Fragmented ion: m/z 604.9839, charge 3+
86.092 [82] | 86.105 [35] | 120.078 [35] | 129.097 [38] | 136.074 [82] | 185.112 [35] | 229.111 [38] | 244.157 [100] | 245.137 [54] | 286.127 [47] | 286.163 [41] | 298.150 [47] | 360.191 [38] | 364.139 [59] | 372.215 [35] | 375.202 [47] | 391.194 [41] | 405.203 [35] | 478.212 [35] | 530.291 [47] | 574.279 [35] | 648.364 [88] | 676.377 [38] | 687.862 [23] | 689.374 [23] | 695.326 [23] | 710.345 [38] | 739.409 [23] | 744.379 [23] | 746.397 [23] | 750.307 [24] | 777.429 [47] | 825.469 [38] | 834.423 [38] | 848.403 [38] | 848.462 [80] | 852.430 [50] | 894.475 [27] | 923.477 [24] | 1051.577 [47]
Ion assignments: y5 = 648.364, y6 = 777.429, y7 = 848.462, y11++ = 676.377, b3 = 375.202, b6 = 689.374, b7 = 852.430, b7-H2O = 834.423, Y immonium = 136.074
Candidate sequences:
- NFLSLNYLAEYLQPK (confident, 99%)
PTMs: none; Calculated monoisotopic mass: 1811.9458 Da; Precursor mass error: -8.8 ppm; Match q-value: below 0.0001; Protein: Transforming growth factor beta receptor type 3 (TGFBR3, Q03167); Position in protein: 202-216; Organism: Homo sapiens; Neutral mass: 1811.930 Da

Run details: Sample from Homo sapiens. Enzyme used for proteolysis: trypsin. Recorded on TripleTOF 5600.